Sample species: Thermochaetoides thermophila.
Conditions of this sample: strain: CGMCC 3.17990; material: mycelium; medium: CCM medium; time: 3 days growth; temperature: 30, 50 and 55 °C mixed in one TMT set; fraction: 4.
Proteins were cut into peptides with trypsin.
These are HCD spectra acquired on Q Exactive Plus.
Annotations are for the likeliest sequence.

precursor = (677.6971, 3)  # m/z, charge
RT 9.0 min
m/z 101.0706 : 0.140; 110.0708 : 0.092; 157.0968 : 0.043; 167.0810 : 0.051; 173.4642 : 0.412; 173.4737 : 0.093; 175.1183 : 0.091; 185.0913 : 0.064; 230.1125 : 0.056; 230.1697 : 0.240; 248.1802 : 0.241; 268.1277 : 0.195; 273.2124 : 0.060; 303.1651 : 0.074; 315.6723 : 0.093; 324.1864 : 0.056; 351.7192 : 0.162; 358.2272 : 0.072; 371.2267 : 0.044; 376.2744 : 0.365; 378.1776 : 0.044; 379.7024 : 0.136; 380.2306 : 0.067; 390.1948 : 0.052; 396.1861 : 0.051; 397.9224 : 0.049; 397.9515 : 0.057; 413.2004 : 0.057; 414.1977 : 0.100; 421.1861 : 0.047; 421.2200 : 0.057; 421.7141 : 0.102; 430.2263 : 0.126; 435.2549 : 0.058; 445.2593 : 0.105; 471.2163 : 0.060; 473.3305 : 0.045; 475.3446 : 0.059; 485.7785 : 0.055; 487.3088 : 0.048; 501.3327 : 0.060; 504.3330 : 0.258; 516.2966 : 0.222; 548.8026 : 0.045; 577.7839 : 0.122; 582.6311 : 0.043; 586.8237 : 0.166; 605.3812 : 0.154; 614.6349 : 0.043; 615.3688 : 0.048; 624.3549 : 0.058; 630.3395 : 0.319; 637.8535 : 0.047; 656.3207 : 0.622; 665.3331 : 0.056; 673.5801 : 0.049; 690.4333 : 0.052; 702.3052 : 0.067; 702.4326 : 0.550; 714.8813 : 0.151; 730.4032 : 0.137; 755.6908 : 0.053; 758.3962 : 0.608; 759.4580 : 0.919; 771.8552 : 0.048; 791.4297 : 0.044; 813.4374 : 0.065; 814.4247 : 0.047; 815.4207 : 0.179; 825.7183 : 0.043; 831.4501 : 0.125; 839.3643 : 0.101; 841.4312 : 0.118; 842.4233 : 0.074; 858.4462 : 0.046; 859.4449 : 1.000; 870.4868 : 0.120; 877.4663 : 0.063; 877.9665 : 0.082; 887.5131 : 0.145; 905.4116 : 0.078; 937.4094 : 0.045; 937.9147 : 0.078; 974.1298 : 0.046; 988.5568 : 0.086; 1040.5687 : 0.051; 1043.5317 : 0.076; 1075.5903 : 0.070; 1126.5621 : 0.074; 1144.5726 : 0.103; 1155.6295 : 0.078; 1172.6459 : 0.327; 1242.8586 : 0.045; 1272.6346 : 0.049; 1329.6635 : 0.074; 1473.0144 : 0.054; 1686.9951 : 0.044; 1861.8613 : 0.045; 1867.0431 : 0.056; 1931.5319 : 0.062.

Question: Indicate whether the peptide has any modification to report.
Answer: Yes, this peptide has a TMT 6/10/11-plex tag on the N-terminus and a TMT 6/10/11-plex tag on K15.

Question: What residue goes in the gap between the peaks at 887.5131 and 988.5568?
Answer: The observed gap, 101.0437, agrees with the residue mass of threonine (T), 101.0477.

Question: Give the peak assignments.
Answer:
ion	m/z
y1 +K[TMT6plex]	376.2744
y2 +Q	504.3330
y3 +T	605.3812
y4 +P	702.4326
y4++	351.7192
y5 +G	759.4580
y5++	380.2306
y6 +Q	887.5131
y7 +T	988.5568
y8 +S	1075.5903
y9 +P	1172.6459
y9++	586.8237
b1 +[TMT6plex]-Q	358.2272
b2 +S	445.2593
b3 +A	516.2966
b4 +N	630.3395
b5 +Q	758.3962
b6 +T	859.4449
b8 +PS	1043.5317
b9 +T	1144.5726
b10 +Q	1272.6346
b11 +G	1329.6635
y2-NH3	487.3088
y5-H2O++	371.2267
y6-NH3	870.4868
y6-H2O++	435.2549
y7-H2O++	485.7785
b6-H2O	841.4312
b6-NH3	842.4233
b9-H2O	1126.5621
a5	730.4032
a6	831.4501
int. PS-CO	157.0968
int. PS-H2O	167.0810
int. PS	185.0913
int. QT	230.1125
int. QTPS	414.1977
int. PSTQG	471.2163
imm(Q)	101.0706
cleaved tag	230.1697

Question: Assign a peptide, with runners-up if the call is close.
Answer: [TMT6plex]-QSANQTPSTQGPTQK[TMT6plex]
Probability correct: 99%

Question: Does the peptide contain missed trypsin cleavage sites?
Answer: None present.

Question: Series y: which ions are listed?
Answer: y1, y2, y3, y4, y5, y6, y7, y8 and y9.